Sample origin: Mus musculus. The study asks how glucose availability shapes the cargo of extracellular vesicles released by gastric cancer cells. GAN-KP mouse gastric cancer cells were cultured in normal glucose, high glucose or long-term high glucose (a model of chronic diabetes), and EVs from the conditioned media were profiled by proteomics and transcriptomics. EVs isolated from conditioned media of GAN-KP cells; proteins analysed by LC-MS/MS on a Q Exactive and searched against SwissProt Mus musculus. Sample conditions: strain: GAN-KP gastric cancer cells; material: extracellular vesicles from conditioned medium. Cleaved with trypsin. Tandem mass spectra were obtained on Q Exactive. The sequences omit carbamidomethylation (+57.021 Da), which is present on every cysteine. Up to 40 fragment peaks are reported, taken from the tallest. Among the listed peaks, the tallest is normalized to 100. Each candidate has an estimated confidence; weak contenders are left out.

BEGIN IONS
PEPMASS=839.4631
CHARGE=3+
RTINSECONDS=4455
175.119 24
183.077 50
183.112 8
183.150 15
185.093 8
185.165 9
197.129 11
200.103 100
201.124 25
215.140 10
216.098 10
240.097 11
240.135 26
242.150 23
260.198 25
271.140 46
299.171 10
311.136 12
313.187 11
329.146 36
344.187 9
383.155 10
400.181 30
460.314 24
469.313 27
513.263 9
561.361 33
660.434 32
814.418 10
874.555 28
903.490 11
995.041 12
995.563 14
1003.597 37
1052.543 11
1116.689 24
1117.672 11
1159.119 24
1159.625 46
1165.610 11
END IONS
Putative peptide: AQAEQALSEKESQIETLVTSLLK (90%)
Calculated mass: 2515.3381 Da
Precursor mass error: +11.7 ppm
Intensity explained: 76%
Bonds covered: 11 of 22
Taxon: Mus musculus
Fragment ions: 200.10 = b2 | 183.08 = b2-NH3 | 1159.63 = y21^2 M+1 | 271.14 = b3 | 1003.60 = y9 | 329.15 = internal-QAE | 561.36 = y5 | 660.43 = y6 | 400.18 = b4 | 874.56 = y8 | 260.20 = y2 | 201.12 = internal-LS | 1159.12 = y21^2 | 460.31 = y4 | 1116.69 = y10 | 242.15 = internal-QI | 311.14 = internal-QAE-H2O | 995.04 = y18^2 | 313.19 = internal-QAL | 197.13 = internal-TL-H2O | 215.14 = internal-TL | 383.16 = b4-NH3 | 216.10 = internal-SQ | 183.11 = internal-LS-H2O